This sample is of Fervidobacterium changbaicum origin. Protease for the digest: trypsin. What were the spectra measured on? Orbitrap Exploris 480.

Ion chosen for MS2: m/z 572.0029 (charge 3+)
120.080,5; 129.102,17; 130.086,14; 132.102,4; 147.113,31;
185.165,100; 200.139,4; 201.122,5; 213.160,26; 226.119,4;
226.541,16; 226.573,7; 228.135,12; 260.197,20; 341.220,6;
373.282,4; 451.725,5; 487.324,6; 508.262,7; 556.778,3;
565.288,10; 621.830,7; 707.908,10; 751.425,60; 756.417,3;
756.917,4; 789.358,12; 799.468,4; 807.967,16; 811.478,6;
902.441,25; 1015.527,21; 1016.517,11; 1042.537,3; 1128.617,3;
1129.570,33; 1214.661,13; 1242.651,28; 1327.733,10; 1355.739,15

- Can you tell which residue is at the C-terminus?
  The residue is lysine (K).

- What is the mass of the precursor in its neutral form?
  1712.987 Da, calculated as (m/z − 1.00728) × 3.

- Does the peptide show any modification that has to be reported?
  Modifications to report: none.

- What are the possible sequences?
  {"VLSGMDRLEIINLIK": "99%"}

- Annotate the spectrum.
  129.102 y1-H2O
130.086 y1-NH3
147.113 y1
185.165 a2
200.139 int. IN-CO
201.122 int. LS
213.160 b2
228.135 int. IN
260.197 y2
341.220 int. IIN
373.282 y3
487.324 y4
707.908 y12++
751.425 y13++
807.967 y14++

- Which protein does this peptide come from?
  4Fe-4S dicluster domain-containing protein (CBS1_01715, A0ABX5QUE9), residues 173 to 187.

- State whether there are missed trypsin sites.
  No cut occurred after R7, so the count is 1.

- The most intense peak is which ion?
  Peak m/z 185.165 -> a2: the first 2 residues (VL), charge 1+, minus CO.